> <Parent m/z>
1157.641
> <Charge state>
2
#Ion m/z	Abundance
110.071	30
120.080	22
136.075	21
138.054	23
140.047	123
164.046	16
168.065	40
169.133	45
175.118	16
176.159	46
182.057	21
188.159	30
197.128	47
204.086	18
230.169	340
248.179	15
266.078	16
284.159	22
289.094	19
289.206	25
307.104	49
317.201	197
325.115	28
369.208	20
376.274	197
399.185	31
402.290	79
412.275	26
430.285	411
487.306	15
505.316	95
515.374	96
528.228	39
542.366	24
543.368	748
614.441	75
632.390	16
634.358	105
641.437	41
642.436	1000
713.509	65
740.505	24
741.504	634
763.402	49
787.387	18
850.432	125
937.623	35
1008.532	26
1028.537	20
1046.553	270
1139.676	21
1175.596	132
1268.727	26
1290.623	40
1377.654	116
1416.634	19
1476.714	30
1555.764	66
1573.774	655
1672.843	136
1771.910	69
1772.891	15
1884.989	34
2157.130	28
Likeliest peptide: [TMT6plex]-SLIVVPVSDEPVSEEEK[TMT6plex] [confident, 99%]
Calculated mass: 2313.2721 Da
Explained intensity: 89%
Backbone bonds with an ion: 15 of 16
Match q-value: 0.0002
Residues whose order the peaks leave open: P11-V12
Fragment ions: 376.274 -> y1; 505.316 -> y2; 634.358 -> y3; 763.402 -> y4; 850.432 -> y5; 1046.553 -> y7; 1175.596 -> y8; 1290.623 -> y9; 1377.654 -> y10; 1476.714 -> y11; 1573.774 -> y12; 787.387 -> y12++; 1672.843 -> y13; 1771.910 -> y14; 1884.989 -> y15; 317.201 -> b1; 430.285 -> b2; 543.368 -> b3; 642.436 -> b4; 741.504 -> b5; 937.623 -> b7; 1139.676 -> b9; 1268.727 -> b10; 487.306 -> y2-H2O; 1028.537 -> y7-H2O; 1555.764 -> y12-H2O; 412.275 -> b2-H2O; 289.206 -> a1; 402.290 -> a2; 515.374 -> a3; 614.441 -> a4; 713.509 -> a5; 169.133 -> internal-VP-CO; 197.128 -> internal-VP; 284.159 -> internal-PVS; 399.185 -> internal-PVSD; 528.228 -> internal-PVSDE; 230.169 -> cleaved tag

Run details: The sample is from Nematostella vectensis. Sample details: material: decellularized mesoglea (extracellular matrix). Digestion: trypsin. Instrument for these spectra: Q Exactive.